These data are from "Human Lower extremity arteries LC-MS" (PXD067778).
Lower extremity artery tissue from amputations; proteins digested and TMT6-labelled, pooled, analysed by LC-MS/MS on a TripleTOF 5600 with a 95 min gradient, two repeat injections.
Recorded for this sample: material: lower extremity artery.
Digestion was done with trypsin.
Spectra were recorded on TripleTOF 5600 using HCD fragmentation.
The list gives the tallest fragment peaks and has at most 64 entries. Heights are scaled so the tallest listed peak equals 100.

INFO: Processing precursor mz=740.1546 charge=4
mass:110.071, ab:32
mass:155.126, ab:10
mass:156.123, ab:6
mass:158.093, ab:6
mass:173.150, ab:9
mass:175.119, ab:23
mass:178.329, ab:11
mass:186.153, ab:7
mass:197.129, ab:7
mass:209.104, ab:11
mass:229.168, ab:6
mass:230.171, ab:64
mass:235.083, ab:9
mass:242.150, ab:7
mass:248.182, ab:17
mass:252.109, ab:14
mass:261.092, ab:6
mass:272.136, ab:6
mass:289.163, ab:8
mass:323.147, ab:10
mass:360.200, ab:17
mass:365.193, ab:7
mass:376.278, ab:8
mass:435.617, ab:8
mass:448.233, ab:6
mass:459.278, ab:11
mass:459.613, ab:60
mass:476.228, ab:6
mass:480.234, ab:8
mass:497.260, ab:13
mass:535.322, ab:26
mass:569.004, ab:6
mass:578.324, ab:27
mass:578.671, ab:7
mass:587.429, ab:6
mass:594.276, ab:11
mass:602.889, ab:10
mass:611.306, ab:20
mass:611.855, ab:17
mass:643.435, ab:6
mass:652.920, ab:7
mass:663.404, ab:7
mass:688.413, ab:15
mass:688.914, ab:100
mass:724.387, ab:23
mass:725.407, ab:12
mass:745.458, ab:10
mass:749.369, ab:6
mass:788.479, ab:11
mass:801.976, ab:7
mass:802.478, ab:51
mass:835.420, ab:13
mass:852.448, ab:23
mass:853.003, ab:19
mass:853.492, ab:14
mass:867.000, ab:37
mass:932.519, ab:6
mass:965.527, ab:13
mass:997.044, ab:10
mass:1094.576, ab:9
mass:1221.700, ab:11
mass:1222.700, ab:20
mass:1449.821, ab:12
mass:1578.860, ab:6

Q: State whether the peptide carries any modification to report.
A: Yep: a TMT 6/10/11-plex tag on the N-terminus, a TMT 6/10/11-plex tag on K1 and a TMT 6/10/11-plex tag on K2.

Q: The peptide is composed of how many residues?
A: The peptide is 19 residues long.

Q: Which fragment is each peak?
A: y1 175.119, y2 289.163, y3 360.200, y4 497.260, y5 611.306, y6 724.387, y7 852.448, y8 965.527, y9 1094.576, b1 587.429, b4++ 602.889, b6++ 688.914, b6+++ 459.613, b7++ 745.458, b8++ 802.478, b8+++ 535.322, b9++ 867.000, b10++ 932.519, b11++ 997.044, y1-NH3 158.093, y2-NH3 272.136, y4-NH3 480.234, y5-NH3 594.276, y7-NH3 835.420, internal-HA 209.104, internal-IQ 242.150, internal-NH 252.109, internal-ME 261.092, internal-NHA 323.147, internal-LNH 365.193, imm(H) 110.071, cleaved tag 230.171

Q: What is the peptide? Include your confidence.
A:
1) (tmt)-K(tmt)K(tmt)MEGDLNEMEIQLNHANR, probability 99%

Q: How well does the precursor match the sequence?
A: The error is +2.1 ppm relative to the theoretical m/z of 740.1531.